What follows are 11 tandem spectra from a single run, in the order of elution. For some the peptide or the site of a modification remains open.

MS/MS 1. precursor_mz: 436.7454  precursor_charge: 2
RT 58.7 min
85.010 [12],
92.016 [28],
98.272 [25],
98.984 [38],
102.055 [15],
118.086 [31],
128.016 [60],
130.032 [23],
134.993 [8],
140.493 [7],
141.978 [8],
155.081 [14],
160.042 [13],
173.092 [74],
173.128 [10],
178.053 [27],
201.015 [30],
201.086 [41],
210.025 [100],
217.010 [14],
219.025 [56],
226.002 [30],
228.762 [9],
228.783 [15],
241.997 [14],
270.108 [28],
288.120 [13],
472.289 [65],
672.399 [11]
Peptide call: AESLPLSR, probability 90%
Mass error: -0.1 ppm
Matched peaks: 102.055 -> imm(E); 173.092 -> a2; 201.086 -> b2; 270.108 -> b3-H2O; 288.120 -> b3; 472.289 -> y4; 672.399 -> y6

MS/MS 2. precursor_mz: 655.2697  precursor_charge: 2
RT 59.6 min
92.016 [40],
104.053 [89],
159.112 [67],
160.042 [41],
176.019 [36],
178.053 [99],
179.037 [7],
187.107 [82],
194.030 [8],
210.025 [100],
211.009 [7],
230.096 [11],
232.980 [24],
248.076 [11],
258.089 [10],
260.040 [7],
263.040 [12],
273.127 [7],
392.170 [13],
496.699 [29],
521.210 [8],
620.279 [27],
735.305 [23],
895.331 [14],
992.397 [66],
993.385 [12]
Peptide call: SVMPC(+57.02)DVEGC(+57.02)R, probability 99%
Mass error: -0.9 ppm
Matched peaks: 104.053 -> imm(M); 159.112 -> a2; 187.107 -> b2; 230.096 -> internal-PC(+57.02)-CO; 258.089 -> internal-PC(+57.02); 392.170 -> y3; 496.699 -> y8 2+; 521.210 -> y4; 620.279 -> y5; 735.305 -> y6; 895.331 -> y7; 992.397 -> y8

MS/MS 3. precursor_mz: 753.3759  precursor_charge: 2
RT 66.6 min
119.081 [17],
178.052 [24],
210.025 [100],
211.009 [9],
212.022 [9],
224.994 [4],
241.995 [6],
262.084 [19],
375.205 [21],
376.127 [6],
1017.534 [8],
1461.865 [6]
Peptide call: TC(+57.02)NITISNVQPMK, probability 90%
Mass error: -0.4 ppm
Matched peaks: 262.084 -> b2; 375.205 -> y3; 376.127 -> b3; 1017.534 -> y9

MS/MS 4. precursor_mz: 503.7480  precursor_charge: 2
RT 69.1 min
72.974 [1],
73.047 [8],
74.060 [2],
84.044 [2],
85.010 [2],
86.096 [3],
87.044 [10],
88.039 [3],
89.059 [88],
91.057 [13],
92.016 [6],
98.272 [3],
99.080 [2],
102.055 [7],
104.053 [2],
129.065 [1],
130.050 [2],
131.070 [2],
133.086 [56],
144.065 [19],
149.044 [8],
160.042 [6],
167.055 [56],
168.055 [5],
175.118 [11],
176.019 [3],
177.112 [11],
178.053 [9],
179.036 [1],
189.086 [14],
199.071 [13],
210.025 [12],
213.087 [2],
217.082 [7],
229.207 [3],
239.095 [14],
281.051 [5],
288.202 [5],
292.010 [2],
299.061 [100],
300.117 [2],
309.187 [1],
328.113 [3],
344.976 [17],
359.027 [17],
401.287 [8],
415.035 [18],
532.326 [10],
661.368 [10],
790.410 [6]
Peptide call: DTEEMLIR, probability 99%
Mass error: +1.3 ppm
Matched peaks: 74.060 -> imm(T); 84.044 -> imm(E-H2O); 86.096 -> imm(L/I); 88.039 -> a1; 102.055 -> imm(E); 104.053 -> imm(M); 175.118 -> y1; 189.086 -> a2; 199.071 -> b2-H2O; 217.082 -> b2; 288.202 -> y2; 328.113 -> b3-H2O; 401.287 -> y3; 532.326 -> y4; 661.368 -> y5; 790.410 -> y6

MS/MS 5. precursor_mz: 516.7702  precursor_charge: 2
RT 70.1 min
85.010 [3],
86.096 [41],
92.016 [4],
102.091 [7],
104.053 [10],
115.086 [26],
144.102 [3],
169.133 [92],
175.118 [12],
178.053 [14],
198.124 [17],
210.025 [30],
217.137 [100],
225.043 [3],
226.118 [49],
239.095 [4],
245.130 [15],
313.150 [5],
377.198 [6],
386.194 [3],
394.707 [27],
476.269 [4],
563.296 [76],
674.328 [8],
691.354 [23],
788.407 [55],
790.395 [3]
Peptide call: IMPQSVMAR, probability 99%
Mass error: +0.2 ppm
Matched peaks: 86.096 -> imm(L/I); 104.053 -> imm(M); 175.118 -> y1; 198.124 -> internal-PQ-CO; 217.137 -> a2; 226.118 -> internal-PQ; 245.130 -> b2; 313.150 -> internal-PQS; 377.198 -> y3; 386.194 -> y7-NH3 2+; 394.707 -> y7 2+; 476.269 -> y4; 563.296 -> y5; 674.328 -> y6-NH3; 691.354 -> y6; 788.407 -> y7

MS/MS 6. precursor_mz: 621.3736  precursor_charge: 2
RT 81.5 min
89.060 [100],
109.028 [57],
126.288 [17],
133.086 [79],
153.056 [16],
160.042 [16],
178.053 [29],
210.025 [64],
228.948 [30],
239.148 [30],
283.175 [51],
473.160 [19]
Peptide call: GKPKMKAKPEK, probability 60%; or something unlisted, probability 40%
Matched peaks: 283.175 -> b3

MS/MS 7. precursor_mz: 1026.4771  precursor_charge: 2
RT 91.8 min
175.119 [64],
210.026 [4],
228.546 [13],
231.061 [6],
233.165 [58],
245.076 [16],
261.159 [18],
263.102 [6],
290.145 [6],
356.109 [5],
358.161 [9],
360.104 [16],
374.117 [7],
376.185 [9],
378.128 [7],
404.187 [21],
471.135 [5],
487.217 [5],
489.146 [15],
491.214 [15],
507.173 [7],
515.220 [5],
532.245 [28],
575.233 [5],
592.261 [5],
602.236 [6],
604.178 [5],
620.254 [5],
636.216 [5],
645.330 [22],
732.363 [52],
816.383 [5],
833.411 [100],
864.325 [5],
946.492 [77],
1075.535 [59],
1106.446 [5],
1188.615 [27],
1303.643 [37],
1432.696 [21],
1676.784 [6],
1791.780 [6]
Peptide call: LFDDEEDLEITSLQNDR, probability 99%
Mass error: +3.2 ppm
Matched peaks: 175.119 -> y1; 231.061 -> internal-DD; 233.165 -> a2; 245.076 -> internal-DE; 261.159 -> b2; 263.102 -> internal-FD; 290.145 -> y2; 356.109 -> internal-DEE-H2O; 358.161 -> internal-EDL; 360.104 -> internal-DDE; 374.117 -> internal-DEE; 376.185 -> b3; 378.128 -> internal-FDD; 404.187 -> y3; 489.146 -> internal-DDEE; 491.214 -> b4; 507.173 -> internal-FDDE; 515.220 -> y4-NH3; 532.245 -> y4; 592.261 -> a5; 620.254 -> b5; 645.330 -> y5; 732.363 -> y6; 816.383 -> y7-NH3; 833.411 -> y7; 864.325 -> b7; 946.492 -> y8; 1075.535 -> y9; 1106.446 -> b9; 1188.615 -> y10; 1303.643 -> y11; 1432.696 -> y12; 1791.780 -> y15

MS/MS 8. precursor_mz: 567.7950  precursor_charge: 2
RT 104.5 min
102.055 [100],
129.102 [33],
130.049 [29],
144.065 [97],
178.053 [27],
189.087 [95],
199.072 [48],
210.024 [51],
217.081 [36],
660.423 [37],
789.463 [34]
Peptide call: DTEEMLIRK, probability 90%
Mass error: +0.3 ppm
Matched peaks: 102.055 -> imm(E); 129.102 -> y1-H2O; 189.087 -> a2; 199.072 -> b2-H2O; 217.081 -> b2; 660.423 -> y5; 789.463 -> y6

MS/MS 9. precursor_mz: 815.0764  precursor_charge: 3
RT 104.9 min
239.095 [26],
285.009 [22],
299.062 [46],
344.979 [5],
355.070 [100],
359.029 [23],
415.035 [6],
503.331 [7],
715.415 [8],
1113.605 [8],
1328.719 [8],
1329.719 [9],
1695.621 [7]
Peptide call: SGSGANNSGVNAVSGAGLDLPDKISR, probability 60%; or something unlisted, probability 40%
Matched peaks: 503.331 -> y4; 715.415 -> y6; 1113.605 -> y10; 1328.719 -> y13; 1329.719 -> y13 M+1

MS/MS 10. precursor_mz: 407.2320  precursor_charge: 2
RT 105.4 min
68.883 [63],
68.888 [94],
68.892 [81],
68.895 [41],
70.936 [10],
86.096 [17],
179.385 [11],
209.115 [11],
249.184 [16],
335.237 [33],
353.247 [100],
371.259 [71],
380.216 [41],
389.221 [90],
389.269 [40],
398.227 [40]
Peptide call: KPAQNQK, probability 60%; or something unlisted, probability 40%
Matched peaks: 389.221 -> y3; 398.227 -> prec-H2O 2+

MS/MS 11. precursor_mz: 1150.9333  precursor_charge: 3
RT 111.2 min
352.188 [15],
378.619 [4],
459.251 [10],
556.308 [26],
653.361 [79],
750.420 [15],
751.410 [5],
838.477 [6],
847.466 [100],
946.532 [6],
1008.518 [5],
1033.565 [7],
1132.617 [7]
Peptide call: GLGQQIAAVKPEPEWLQGDEATVSVPPPPPQSK, probability 90%
Mass error: -1.5 ppm
Matched peaks: 459.251 -> y4; 556.308 -> y5; 653.361 -> y6; 750.420 -> y7; 838.477 -> b9; 847.466 -> y8; 946.532 -> y9; 1033.565 -> y10

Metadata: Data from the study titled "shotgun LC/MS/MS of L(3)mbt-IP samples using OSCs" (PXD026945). Sample species: Drosophila melanogaster. Anti-L(3)mbt immunoprecipitation from nuclear extracts with cross-linked beads, TCA/acetone precipitation, PTS-buffer tryptic digestion, C18 desalting; nanoLC C18 (150 min gradient), Q Exactive Plus positive mode, top-10 DDA HCD. The sample: strain: ovarian somatic cells (OSC); material: nuclear extract; medium: Shields and Sang M3 insect medium with fly extract and FBS; extract: anti-L(3)mbt immunoprecipitate. The proteins underwent trypsin digestion. Peptides were fragmented with HCD and the spectra were recorded on Q Exactive Plus.